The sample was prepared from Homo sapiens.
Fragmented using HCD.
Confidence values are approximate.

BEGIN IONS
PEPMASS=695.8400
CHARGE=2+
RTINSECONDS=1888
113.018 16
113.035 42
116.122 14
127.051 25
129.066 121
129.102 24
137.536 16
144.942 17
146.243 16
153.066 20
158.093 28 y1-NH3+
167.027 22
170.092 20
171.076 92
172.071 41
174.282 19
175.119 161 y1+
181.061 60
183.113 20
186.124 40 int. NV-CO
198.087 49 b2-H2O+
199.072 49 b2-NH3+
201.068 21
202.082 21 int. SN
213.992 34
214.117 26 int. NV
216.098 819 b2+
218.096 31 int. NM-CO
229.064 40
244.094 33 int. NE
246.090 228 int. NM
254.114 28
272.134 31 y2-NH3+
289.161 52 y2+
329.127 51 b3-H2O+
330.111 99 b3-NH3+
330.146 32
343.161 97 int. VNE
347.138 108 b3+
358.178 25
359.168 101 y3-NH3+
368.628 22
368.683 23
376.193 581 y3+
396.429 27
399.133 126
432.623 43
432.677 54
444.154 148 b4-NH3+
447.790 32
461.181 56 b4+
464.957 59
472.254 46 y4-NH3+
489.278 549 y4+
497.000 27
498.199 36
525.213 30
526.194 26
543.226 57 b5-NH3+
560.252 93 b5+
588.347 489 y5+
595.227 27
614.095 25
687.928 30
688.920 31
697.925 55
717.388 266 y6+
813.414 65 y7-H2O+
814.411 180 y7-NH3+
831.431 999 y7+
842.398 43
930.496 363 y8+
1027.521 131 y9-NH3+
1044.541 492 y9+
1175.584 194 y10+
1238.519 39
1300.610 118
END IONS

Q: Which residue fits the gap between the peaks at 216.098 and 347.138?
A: Here the gap is 131.040, a match for methionine (M) with its residue mass of 131.040.

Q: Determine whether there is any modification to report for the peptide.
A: No, nothing to report.

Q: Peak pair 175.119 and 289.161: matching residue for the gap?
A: Subtraction gives 114.042, which matches the residue mass of asparagine (N) (114.043).

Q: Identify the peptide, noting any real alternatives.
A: TNMNVNEVISNR
P(correct): 99%